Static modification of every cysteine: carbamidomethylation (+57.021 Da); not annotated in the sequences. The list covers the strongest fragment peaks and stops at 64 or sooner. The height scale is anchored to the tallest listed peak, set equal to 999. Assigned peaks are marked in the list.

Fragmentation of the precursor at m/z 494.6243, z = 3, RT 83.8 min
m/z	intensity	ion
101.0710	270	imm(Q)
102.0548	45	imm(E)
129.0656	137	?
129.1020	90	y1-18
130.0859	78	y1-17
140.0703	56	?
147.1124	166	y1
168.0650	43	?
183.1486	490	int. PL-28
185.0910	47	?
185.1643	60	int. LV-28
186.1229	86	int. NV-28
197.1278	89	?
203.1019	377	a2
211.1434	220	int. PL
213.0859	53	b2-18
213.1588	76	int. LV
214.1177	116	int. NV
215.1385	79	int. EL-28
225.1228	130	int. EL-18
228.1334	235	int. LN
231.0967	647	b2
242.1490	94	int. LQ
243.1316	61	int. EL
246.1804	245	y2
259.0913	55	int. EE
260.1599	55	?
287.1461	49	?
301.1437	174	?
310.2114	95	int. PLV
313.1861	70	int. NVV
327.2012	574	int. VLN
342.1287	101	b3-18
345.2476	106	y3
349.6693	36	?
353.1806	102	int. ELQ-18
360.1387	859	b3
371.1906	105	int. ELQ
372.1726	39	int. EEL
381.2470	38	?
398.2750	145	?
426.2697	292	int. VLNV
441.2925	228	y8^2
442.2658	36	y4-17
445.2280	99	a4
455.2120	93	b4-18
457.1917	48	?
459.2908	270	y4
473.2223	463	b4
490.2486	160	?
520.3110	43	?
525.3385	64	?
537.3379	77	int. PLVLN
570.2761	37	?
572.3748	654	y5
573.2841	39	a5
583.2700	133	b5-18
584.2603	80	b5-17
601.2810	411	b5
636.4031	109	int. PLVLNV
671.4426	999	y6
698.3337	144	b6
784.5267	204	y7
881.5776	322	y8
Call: TEELQPLVLNVVK
ID confidence: confident, 99%
Theoretical neutral mass: 1480.8501 Da | Matched intensity: 89% | Bonds covered: 11 of 12 | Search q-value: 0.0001 | Observed mass: 1480.851 Da | Order not shown by the fragments: T1-E2

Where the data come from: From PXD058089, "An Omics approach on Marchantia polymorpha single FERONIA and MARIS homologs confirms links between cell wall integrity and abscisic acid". The sample was obtained from Marchantia polymorpha. Sample conditions: run type: fraction series; material: thallus with rhizoids; pooled conditions: Tak-1, Tak-2, Mpfer-1, Mpmri-1; extract: strong cation exchange fractionation; fraction: SCX fraction 5. The proteins had been digested by trypsin. Instrument and fragmentation method: Q Exactive Plus, HCD.